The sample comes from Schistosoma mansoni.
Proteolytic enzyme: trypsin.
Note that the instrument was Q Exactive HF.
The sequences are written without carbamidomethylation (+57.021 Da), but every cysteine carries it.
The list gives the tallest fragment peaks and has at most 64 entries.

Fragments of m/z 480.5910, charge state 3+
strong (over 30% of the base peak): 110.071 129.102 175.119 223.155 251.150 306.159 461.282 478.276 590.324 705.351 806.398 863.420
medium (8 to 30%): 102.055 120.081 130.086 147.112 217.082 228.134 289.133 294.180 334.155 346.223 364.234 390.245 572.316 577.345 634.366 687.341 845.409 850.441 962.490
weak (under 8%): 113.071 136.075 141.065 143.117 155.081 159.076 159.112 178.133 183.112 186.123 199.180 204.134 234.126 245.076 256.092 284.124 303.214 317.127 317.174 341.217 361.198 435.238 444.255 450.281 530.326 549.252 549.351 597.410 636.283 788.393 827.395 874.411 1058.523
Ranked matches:
  HLLNVGTDEASKR: 99%
Elemental formula: C60H102N20O21
Theoretical neutral mass: 1438.7528 Da
Precursor error: -1.2 ppm
Stretches of unproven order: H1-L2
Fragment assignments: immonium E at 102.055, immonium H at 110.071, GT-H2O internal at 141.065, GT internal at 159.076, y(1) at 175.119, TD internal at 217.082, a(2) at 223.155, LN internal at 228.134, DE internal at 245.076, b(2) at 251.150, y(2) at 303.214, LLN internal at 341.217, b(3)-H2O at 346.223, b(3) at 364.234, y(3) at 390.245, y(4)-NH3 at 444.255, a(4) at 450.281, y(4) at 461.282, b(4) at 478.276, a(5) at 549.351, y(5)-H2O at 572.316, b(5) at 577.345, y(5) at 590.324, b(6) at 634.366, y(6)-H2O at 687.341, y(6) at 705.351, y(7)-H2O at 788.393, y(7) at 806.398, y(8)-H2O at 845.409, b(8) at 850.441, y(8) at 863.420, y(9) at 962.490, y(10)-H2O at 1058.523